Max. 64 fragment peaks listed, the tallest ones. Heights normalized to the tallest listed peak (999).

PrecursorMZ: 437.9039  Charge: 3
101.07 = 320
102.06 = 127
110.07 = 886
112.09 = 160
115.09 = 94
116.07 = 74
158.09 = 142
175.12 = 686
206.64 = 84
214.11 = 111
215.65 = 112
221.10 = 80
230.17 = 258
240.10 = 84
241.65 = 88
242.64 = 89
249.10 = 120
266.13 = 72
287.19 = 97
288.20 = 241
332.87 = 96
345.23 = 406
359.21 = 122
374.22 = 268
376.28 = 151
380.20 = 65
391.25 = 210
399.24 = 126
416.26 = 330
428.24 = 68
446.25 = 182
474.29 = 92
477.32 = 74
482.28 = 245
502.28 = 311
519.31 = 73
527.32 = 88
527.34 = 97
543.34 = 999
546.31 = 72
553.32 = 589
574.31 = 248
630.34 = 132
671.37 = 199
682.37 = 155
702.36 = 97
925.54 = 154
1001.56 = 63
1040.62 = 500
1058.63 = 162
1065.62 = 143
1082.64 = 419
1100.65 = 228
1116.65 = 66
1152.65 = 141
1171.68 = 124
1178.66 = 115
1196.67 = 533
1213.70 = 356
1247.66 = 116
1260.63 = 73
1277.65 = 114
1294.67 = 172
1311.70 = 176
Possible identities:
- [TMT6plex]-GSQQEHQLR (prob. 99%)
Modifications: a TMT 6/10/11-plex tag on the N-terminus | Molecular formula: C51[13C]4H91N18[15N]O18 | Calculated monoisotopic mass: 1310.6894 Da | Intensity explained: 39% | Bond coverage: 8 of 8 | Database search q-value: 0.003 | From protein: Pericentrin (PCNT, O95613) | Residues: 2553-2561 | Organism: Homo sapiens | Measured neutral mass: 1310.690 Da | Order not fixed by the main ion series: none
Peak annotations: 175.12: y1+, 288.20: y2+, 416.26: y3+, 553.32: y4+, 682.37: y5+, 287.19: b1+, 374.22: b2+, 502.28: b3+, 630.34: b4+, 158.09: y1-NH3+, 399.24: y3-NH3+, 474.29: a3+, 1311.70: precursor+, 101.07: immonium Q, 102.06: immonium E, 110.07: immonium H, 112.09: immonium R-NH3, 230.17: cleaved tag

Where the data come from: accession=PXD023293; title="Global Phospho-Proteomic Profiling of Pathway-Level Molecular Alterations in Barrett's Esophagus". The analysed material came from Homo sapiens. Recorded for this sample: material: esophageal biopsy; multiplexed: Barrett's esophagus, paired adjacent normal and non-Barrett's control biopsies. Proteins were digested with trypsin. Data acquired on Q Exactive HF-X. Note that fragments of known charge are reported as if singly charged.